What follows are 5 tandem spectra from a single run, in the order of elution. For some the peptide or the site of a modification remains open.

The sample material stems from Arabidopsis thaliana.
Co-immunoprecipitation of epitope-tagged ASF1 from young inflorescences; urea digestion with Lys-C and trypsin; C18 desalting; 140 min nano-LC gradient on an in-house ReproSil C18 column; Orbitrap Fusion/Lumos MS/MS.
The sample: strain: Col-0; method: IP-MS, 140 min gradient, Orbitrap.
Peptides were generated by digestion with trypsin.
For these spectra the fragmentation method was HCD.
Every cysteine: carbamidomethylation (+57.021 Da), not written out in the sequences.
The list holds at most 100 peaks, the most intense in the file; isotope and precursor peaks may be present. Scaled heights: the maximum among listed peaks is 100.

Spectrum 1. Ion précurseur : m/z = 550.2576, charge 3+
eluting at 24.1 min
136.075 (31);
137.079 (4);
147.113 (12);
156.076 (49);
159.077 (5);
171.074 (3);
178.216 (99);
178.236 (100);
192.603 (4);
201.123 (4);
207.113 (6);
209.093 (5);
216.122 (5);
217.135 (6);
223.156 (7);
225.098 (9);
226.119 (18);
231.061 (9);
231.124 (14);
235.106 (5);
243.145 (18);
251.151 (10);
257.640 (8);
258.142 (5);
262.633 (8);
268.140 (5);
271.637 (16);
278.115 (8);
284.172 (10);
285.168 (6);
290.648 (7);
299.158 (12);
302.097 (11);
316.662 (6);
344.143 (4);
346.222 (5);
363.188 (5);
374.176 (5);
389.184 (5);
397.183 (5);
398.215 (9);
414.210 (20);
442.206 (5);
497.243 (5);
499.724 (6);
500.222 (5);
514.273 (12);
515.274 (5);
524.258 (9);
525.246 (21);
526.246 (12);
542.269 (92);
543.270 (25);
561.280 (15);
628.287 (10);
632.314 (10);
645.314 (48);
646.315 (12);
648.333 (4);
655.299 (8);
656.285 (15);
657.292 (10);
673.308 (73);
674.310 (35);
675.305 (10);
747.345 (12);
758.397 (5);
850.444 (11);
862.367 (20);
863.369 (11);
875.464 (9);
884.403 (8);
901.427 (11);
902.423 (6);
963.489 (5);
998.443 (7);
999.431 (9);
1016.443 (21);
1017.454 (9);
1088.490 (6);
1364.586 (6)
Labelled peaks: nothing assigned
Sequences that fit: none found

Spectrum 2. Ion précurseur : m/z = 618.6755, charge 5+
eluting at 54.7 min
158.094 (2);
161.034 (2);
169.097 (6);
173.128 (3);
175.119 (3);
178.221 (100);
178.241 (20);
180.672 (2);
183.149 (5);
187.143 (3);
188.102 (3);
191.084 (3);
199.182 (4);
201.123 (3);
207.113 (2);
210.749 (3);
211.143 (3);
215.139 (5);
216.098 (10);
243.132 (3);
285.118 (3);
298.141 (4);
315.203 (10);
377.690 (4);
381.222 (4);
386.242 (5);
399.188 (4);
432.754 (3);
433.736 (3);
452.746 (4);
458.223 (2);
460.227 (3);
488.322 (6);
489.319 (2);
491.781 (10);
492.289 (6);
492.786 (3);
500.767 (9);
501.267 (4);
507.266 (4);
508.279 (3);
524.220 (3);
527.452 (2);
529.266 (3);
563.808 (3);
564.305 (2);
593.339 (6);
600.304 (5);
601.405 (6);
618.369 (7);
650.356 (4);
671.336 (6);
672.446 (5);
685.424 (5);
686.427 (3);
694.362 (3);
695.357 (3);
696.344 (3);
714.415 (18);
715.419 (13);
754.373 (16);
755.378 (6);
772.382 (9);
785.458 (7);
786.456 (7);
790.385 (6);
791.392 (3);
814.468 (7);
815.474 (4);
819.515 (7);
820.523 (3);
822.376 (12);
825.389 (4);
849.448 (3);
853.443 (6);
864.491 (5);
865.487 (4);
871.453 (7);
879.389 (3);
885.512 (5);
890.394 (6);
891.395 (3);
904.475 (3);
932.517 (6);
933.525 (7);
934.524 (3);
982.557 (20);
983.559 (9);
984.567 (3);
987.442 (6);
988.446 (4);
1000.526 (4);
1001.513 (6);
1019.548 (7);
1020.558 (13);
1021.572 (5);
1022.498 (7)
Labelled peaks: nothing assigned
Sequences that fit: no peptide assigned
Several fragments fit a peptide of similar m/z: KDDVAAATVPAETVVAPAK/3 at m/z 618.34, with y3 315.203, y4 386.242, b4 458.223, b5 529.266, b7 671.336, y7 685.424, b8 772.382, y8 814.468, b9 871.453, y10 982.557

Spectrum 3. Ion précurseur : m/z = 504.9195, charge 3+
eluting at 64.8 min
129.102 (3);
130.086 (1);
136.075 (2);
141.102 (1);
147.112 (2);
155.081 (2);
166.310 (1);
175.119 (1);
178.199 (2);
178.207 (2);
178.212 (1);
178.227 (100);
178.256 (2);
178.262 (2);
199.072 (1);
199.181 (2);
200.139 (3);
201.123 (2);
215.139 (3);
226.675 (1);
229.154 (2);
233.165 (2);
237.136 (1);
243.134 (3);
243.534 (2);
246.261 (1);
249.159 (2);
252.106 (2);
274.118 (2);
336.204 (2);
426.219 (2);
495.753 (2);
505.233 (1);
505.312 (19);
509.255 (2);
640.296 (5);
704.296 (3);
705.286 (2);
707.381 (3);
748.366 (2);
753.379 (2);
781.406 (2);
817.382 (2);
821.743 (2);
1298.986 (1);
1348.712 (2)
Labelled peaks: nothing assigned
Sequences that fit: unidentified

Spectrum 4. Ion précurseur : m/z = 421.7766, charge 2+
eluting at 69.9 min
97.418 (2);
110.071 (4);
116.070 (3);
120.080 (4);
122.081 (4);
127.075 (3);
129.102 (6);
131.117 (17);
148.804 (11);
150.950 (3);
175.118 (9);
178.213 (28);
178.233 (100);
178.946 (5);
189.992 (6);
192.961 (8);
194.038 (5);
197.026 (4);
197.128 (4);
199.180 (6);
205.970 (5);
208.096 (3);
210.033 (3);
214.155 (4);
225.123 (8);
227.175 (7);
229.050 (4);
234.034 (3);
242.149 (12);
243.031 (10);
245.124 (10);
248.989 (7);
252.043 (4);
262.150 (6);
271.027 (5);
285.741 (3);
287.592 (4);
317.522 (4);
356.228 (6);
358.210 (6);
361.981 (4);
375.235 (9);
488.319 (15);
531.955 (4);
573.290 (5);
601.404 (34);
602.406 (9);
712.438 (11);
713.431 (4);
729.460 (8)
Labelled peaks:
| m/z | ion |
|---|---|
| 175.118 | y1 |
| 262.150 | y2 |
| 375.235 | y3 |
| 488.319 | y4 |
| 601.404 | y5 |
| 729.460 | y6 |
| 242.149 | b2 |
| 245.124 | y2-NH3 |
| 358.210 | y3-NH3 |
| 712.438 | y6-NH3 |
| 356.228 | y6-H2O²⁺ |
| 225.123 | b2-NH3 |
| 214.155 | a2 |
| 602.406 | y5 13C |
Sequences that fit:
- LQLLLSR	low, 50%
- LQLIISR	low, 50%

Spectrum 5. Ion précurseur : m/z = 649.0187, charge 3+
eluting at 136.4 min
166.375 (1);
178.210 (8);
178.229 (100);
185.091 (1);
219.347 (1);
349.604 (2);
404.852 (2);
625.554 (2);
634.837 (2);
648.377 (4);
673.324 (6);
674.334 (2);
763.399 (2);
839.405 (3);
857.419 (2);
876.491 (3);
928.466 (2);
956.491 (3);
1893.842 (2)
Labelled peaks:
| m/z | ion |
|---|---|
| 763.399 | y7 |
| 876.491 | y8 |
| 673.324 | b7 |
| 857.419 | b9 |
| 956.491 | b10 |
| 839.405 | b9-H2O |
Sequences that fit:
- RSGSGLDPSVILDMISVAK	fairly high, 90%
Bonds covered: 5 of 18 | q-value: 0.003